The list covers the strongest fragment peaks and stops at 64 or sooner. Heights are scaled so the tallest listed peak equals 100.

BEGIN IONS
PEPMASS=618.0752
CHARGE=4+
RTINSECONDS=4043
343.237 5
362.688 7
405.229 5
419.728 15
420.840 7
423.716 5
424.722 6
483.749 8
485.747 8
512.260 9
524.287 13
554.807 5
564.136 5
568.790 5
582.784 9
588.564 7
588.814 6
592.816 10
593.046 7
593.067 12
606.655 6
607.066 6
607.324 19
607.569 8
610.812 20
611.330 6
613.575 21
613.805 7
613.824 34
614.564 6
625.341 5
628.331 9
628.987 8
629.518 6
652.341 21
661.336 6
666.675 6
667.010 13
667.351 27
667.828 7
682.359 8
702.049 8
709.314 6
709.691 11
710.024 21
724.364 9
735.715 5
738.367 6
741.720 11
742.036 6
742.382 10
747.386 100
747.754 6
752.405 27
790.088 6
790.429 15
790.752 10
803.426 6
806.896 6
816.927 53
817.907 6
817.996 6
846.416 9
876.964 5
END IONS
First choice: TKLEDHLEGIINIFH(cam)QYSVR
Confidence: good
Modified residues: carbamidomethylation on H15
Matched intensity: 67%
Bond coverage: 15 of 19
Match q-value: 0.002
From protein: Protein S100-A12 (S100A12, P79105)
Observed mass: 2468.272 Da
Order taken from the database: I13-F14, Y17-R20
Peak annotations: b3+ 343.24, b6++ 362.69, y6++ 423.72, b8++ 483.75, b9++ 512.26, y4+ 524.29, b10++ 568.79, y19++++ 592.82, y19++++ isotope 593.07, b15+++ 606.66, y9++ 610.81, parent-H2O++++ 613.58, parent-NH3++++ 613.82, b11++ 625.34, y15+++ 628.33, y5+ 652.34, y16+++ 666.68, y16+++ isotope 667.01, y10++ 667.35, b12++ 682.36, y17+++ 709.69, y17+++ isotope 710.02, b6+ 724.36, y18+++ 747.39, y12++ 752.41, y19+++ 790.09, y19+++ isotope 790.43, b14-H2O++ 803.43, y13++ 816.93, y6+ 846.42

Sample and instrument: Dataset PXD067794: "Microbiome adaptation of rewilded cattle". Sample: Bos taurus. Recorded for this sample: material: feces; setting: rewilded free-ranging herd, forest and coastal foraging; extract: microbial cell protein, in-gel tryptic digest. The proteins were cleaved with trypsin. Data were collected on timsTOF Pro.